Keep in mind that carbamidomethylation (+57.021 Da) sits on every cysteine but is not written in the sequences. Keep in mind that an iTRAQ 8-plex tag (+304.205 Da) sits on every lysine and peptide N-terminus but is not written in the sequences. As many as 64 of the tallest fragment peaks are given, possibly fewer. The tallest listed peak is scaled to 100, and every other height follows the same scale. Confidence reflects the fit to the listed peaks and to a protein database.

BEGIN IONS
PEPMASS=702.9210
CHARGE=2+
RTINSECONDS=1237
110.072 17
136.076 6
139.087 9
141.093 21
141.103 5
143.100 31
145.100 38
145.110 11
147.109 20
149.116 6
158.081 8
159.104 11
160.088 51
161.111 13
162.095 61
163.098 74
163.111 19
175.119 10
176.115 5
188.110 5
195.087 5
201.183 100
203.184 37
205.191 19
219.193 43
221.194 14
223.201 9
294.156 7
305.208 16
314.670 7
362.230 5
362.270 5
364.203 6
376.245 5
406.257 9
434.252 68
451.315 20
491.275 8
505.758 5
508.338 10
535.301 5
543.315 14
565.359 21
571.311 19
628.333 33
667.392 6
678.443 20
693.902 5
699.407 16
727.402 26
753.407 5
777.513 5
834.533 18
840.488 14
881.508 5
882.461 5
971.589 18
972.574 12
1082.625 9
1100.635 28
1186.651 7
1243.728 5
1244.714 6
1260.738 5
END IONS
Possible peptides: {"EHGVLGGK": "99%"}
Theoretical neutral mass: 1403.8346 Da
Mass error: -5.1 ppm
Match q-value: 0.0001
Protein match: Putative hydrolase DDAH2 (DDAH2, O95865)
Position in protein: 44-51
Measured neutral mass: 1403.827 Da
Residues whose order the peaks leave open: none
Peaks accounted for: y1 = 451.315, y2 = 508.338, y3 = 565.359, y4 = 678.443, y5 = 777.513, y6 = 834.533, y7 = 971.589, b1 = 434.252, b2 = 571.311, b3 = 628.333, b4 = 727.402, b4^2 = 364.203, b5 = 840.488, a1 = 406.257, a2 = 543.315, a4 = 699.407, internal-HGV = 294.156, Imm-H = 110.072

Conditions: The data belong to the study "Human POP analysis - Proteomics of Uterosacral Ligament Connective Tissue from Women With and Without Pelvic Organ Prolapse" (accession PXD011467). This sample is of Homo sapiens origin. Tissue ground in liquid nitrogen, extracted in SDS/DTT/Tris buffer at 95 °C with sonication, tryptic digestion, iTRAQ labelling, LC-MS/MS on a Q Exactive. Sample conditions: material: uterosacral ligament connective tissue. enzyme=trypsin. Recorded on Q Exactive.